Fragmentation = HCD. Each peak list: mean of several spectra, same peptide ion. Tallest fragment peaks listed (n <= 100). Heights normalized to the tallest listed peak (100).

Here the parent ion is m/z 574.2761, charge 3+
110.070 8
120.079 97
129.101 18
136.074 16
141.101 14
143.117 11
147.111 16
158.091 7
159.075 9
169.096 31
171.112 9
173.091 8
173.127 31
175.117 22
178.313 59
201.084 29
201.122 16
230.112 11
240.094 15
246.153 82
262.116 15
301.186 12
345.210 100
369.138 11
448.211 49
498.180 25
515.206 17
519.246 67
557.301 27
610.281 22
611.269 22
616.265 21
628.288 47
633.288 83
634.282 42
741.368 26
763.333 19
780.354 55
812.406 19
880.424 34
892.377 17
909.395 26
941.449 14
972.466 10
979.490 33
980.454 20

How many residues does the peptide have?
Residue count: 15.

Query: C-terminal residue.
R, arginine.

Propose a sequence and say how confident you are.
QQEELLAEFNASDAR (0.99)

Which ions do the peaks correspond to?
120.079 is imm F, 158.091 is y1-NH3+, 159.075 is internal AS, 173.091 is internal AE-CO, 175.117 is y1+, 201.084 is internal AE, 240.094 is b2-NH3+, 246.153 is y2+, 262.116 is internal FN, 369.138 is b3-NH3+, 448.211 is y4+, 498.180 is b4-NH3+, 515.206 is b4+, 519.246 is y5+, 610.281 is b5-H2O+, 616.265 is y6-NH3+, 628.288 is b5+, 633.288 is y6+, 634.282 is y6+ isotope, 741.368 is b6+, 763.333 is y7-NH3+, 780.354 is y7+, 812.406 is b7+, 892.377 is y8-NH3+, 909.395 is y8+, 941.449 is b8+

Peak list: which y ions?
y1, y2, y4, y5, y6, y7 and y8.

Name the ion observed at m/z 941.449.
The annotation at m/z 941.449 is b8+, which stands for the first 8 residues (QQEELLAE), charge 1+.

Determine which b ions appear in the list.
b4, b5, b6, b7 and b8.